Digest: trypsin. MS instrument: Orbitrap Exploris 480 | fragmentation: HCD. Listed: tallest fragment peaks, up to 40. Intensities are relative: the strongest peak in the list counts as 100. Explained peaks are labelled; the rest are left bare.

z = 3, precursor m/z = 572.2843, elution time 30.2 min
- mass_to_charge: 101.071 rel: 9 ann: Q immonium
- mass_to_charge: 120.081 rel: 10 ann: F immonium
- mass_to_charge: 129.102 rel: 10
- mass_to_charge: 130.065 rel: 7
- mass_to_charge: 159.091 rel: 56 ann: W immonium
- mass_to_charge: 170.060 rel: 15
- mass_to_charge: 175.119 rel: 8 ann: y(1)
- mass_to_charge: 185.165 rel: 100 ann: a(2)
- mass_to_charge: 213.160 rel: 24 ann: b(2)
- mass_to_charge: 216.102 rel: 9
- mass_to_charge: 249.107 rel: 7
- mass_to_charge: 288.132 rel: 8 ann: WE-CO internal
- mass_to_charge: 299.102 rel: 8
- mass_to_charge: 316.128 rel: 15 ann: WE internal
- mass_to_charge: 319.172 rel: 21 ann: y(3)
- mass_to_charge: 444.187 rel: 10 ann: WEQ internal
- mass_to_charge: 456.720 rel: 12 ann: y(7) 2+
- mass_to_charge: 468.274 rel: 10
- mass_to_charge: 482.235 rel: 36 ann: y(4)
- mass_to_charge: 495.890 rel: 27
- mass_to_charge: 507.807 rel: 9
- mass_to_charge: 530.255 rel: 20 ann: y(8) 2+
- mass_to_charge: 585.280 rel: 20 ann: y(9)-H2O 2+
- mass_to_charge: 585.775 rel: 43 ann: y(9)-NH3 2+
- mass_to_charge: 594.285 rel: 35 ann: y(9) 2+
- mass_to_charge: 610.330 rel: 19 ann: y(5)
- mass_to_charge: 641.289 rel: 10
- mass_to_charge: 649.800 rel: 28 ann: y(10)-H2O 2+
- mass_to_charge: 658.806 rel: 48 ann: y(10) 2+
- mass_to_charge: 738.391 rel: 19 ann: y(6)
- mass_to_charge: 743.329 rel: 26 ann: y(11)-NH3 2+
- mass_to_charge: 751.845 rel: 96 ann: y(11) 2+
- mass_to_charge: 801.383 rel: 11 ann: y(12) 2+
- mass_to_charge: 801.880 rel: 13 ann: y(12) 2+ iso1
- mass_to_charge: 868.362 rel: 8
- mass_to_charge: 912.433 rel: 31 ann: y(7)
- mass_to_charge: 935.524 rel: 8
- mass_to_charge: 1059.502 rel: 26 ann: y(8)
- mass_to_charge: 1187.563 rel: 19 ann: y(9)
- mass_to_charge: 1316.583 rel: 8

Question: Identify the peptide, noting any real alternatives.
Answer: LVWEQFC[Propionamide]QKYSGR (confidence 90%)

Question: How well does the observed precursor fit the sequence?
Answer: From the calculated m/z, 572.2838, an error of +0.8 ppm follows.